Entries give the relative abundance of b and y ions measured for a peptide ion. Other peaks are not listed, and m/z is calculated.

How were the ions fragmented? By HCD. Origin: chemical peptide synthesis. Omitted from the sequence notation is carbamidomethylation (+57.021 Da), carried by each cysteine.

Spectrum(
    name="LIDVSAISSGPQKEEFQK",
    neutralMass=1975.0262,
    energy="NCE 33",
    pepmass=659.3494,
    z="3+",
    peak_mz=[147.113, 227.175, 275.171, 342.202, 422.240, 517.269, 551.282, 589.296, 632.812, 680.325, 689.354, 724.873, 768.389, 817.923, 875.436, 1033.531, 1090.553, 1177.585, 1264.617],
    intensity=[78, 85, 29, 93, 20, 22, 33, 24, 66, 26, 42, 40, 77, 38, 100, 34, 32, 21, 71],
    annotation=["y1", "b2", "y2", "b3", "y3", "y8++", "y4", "y10++", "y11++", "y5", "y12++", "y13++", "y14++", "y15++", "y16++", "y8", "y9", "y10", "y11"]
)

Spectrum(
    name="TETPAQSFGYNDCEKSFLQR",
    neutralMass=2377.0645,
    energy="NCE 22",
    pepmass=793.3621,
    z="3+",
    peak_mz=[231.098, 332.145, 500.235, 534.269, 628.294, 650.362, 715.326, 730.335, 758.846, 832.380, 862.394, 875.896, 939.926, 975.444, 1023.971, 1074.494],
    intensity=[39, 29, 2, 1, 3, 2, 2, 2, 11, 10, 2, 27, 13, 7, 100, 35],
    annotation=["b2", "b3", "b5", "y8++", "b6", "y5", "b7", "y11++", "y12++", "y13++", "b8", "y14++", "y15++", "y16++", "y17++", "y18++"]
)

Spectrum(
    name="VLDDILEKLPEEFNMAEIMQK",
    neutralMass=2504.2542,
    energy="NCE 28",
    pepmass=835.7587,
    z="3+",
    peak_mz=[147.113, 213.160, 275.171, 328.187, 406.212, 425.712, 443.214, 482.733, 519.296, 520.305, 556.298, 633.353, 648.339, 669.382, 697.874, 719.376, 733.836, 771.409, 790.378, 798.424, 828.430, 850.416, 854.426, 893.950, 918.947, 926.519, 929.469, 964.459, 975.489, 993.990, 1032.031, 1039.603, 1089.545, 1111.527, 1147.058, 1203.600, 1240.570, 1265.699, 1369.613, 1394.741, 1466.665, 1541.810, 1579.750],
    intensity=[15, 91, 17, 31, 44, 2, 79, 3, 31, 8, 44, 3, 40, 17, 13, 85, 69, 8, 16, 18, 23, 49, 32, 10, 34, 20, 3, 53, 76, 3, 22, 64, 24, 25, 100, 17, 14, 7, 7, 10, 70, 3, 10],
    annotation=["y1", "b2", "y2", "b3", "y3", "y7++", "b4", "y8++", "y4", "b9++", "b5", "b11++", "y5", "b6", "b12++", "y6", "y12++", "b13++", "y13++", "b7", "b14++", "y7", "y14++", "b15++", "y15++", "b8", "b16++", "y8", "y16++", "b17++", "y17++", "b9", "y18++", "y9", "y19++", "y20++", "y10", "b11", "y11", "b12", "y12", "b13", "y13"]
)